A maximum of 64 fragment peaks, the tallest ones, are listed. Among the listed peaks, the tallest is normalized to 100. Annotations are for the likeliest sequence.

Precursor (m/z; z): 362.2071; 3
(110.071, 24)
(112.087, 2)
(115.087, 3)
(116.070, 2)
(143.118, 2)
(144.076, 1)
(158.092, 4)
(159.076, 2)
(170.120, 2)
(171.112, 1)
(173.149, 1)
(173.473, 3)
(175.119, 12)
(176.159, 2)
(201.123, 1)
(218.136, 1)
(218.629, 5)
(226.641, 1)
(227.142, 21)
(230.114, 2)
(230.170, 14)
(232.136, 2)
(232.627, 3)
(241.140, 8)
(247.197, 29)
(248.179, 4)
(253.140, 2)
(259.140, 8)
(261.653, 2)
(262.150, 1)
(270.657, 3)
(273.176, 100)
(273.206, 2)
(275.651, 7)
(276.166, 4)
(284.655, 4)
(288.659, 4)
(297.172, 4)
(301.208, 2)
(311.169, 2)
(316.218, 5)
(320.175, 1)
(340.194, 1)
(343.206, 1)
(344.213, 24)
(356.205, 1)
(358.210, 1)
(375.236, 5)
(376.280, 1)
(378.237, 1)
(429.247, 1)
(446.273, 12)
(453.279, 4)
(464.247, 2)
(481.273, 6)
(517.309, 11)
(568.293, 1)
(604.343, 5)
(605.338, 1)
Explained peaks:
* 175.119 = y1
* 276.166 = y2
* 375.236 = y3
* 446.273 = y4
* 517.309 = y5
* 604.343 = y6
* 344.213 = b1
* 481.273 = b2
* 241.140 = b2++
* 284.655 = b3++
* 320.175 = b4++
* 158.092 = y1-NH3
* 259.140 = y2-NH3
* 358.210 = y3-NH3
* 429.247 = y4-NH3
* 464.247 = b2-NH3
* 232.136 = b2-H2O++
* 232.627 = b2-NH3++
* 275.651 = b3-H2O++
* 311.169 = b4-H2O++
* 316.218 = a1
* 453.279 = a2
* 356.205 = precursor-H2O+++
* 143.118 = AV-CO internal
* 159.076 = SA internal
* 171.112 = AV internal
* 201.123 = VT internal
* 230.114 = SAA internal
* 110.071 = immonium H
* 112.087 = immonium R-NH3
* 230.170 = intact tag
Peptide call: (tmt)-NHSAAVTR
Certainty: 99%
Chemical formula: C42[13C]4H78N15[15N]O14; Calculated mass: 1083.5988 Da; Mass error: +0.6 ppm; Backbone bonds with an ion: 7 of 7; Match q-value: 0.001; Protein: Regulator of chromosome condensation (CHLRE_17g742200v5, A8JEA7); Location: 124-131; Protein's organism: Chlamydomonas reinhardtii; Neutral mass: 1083.599 Da; Residues the ladder does not order: none

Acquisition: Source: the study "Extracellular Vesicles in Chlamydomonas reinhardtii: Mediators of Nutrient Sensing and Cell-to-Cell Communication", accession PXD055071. The sample derives from Chlamydomonas reinhardtii. Experimental condition: material: extracellular vesicles from culture medium. Enzymatic digestion was performed using trypsin. Instrument: Orbitrap Fusion; fragmentation: HCD.